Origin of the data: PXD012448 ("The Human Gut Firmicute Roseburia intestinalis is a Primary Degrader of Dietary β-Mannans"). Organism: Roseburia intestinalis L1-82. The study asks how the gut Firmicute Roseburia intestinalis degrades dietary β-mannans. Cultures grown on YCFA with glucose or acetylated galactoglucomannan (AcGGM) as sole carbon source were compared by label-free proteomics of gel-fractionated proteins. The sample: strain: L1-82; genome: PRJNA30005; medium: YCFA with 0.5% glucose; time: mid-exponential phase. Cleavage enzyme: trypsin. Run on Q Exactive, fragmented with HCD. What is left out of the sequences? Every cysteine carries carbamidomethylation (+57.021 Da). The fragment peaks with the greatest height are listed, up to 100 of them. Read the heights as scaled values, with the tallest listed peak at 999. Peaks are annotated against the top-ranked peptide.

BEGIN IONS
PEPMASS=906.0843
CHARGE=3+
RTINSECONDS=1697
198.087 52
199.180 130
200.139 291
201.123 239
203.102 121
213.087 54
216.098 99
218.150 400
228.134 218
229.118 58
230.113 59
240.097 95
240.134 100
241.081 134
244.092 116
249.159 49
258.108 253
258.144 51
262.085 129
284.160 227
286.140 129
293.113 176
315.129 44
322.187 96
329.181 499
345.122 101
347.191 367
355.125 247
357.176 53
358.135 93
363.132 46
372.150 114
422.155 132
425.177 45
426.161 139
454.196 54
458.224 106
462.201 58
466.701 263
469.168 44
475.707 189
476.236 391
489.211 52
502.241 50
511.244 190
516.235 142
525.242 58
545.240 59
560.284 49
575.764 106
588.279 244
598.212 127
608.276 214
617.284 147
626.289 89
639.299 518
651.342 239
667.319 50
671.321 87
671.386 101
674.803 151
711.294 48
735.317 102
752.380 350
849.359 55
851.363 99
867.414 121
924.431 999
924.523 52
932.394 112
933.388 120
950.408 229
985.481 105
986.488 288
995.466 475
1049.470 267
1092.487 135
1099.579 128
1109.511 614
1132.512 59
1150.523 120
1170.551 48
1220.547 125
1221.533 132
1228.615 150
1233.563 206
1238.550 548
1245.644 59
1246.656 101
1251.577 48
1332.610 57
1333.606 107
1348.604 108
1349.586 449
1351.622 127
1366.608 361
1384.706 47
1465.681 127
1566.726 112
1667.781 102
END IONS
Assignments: 218.150 [y2] | 347.191 [y3] | 476.236 [y4] | 639.299 [y5] | 752.380 [y6] | 867.414 [y7] | 924.431 [y8] | 995.466 [y9] | 1109.511 [y10] | 1238.550 [y11] | 1366.608 [y12] | 1465.681 [y13] | 1566.726 [y14] | 1667.781 [y15] | 200.139 [b2] | 329.181 [b3] | 489.211 [b4] | 588.279 [b5] | 735.317 [b6] | 849.359 [b7] | 950.408 [b8] | 475.707 [b8^2+] | 1049.470 [b9] | 525.242 [b9^2+] | 1150.523 [b10] | 575.764 [b10^2+] | 1251.577 [b11] | 626.289 [b11^2+] | 201.123 [y2-NH3] | 458.224 [y4-H2O] | 1092.487 [y10-NH3] | 1220.547 [y11-H2O] | 1221.533 [y11-NH3] | 1348.604 [y12-H2O] | 1349.586 [y12-NH3] | 674.803 [y12-H2O^2+] | 671.321 [b6-CH4SO] | 932.394 [b8-H2O] | 933.388 [b8-NH3] | 466.701 [b8-H2O^2+] | 985.481 [b9-CH4SO] | 516.235 [b9-H2O^2+] | 1132.512 [b10-H2O] | 1233.563 [b11-H2O] | 617.284 [b11-H2O^2+] | 1333.606 [b12-NH3] | 560.284 [a5] | 198.087 [NT-H2O internal] | 203.102 [TT internal] | 216.098 [NT internal] | 228.134 [VQ internal] | 229.118 [DI internal] | 230.113 [QE-CO internal] | 240.097 [QE-H2O internal] | 240.134 [KE-H2O internal] | 244.092 [EN internal] | 258.108 [QE internal] | 258.144 [KE internal] | 262.085 [M[Oxidation]N internal] | 286.140 [GDI internal] | 293.113 [YE internal] | 315.129 [ENA internal] | 345.122 [M[Oxidation]NT-H2O internal] | 357.176 [VQE internal] | 358.135 [NAGD internal] | 363.132 [M[Oxidation]NT internal] | 372.150 [QEN internal] | 422.155 [YEE internal] | 462.201 [VM[Oxidation]NT internal]
Possible peptides:
#1 AKECVM[Oxidation]NTVTTVQENAGDIYEEAK [very strong]
PTMs: oxidation on M6
Molecular formula: C112H182N30O44S2
Calculated monoisotopic mass: 2715.2368 Da
Share of listed intensity explained: 79%
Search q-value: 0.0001
Protein match: DUF1490 domain-containing protein (RIL182_02337, C7GCS8)
Residues: 49-72
Order not fixed by the main ion series: A1-K2, A23-K24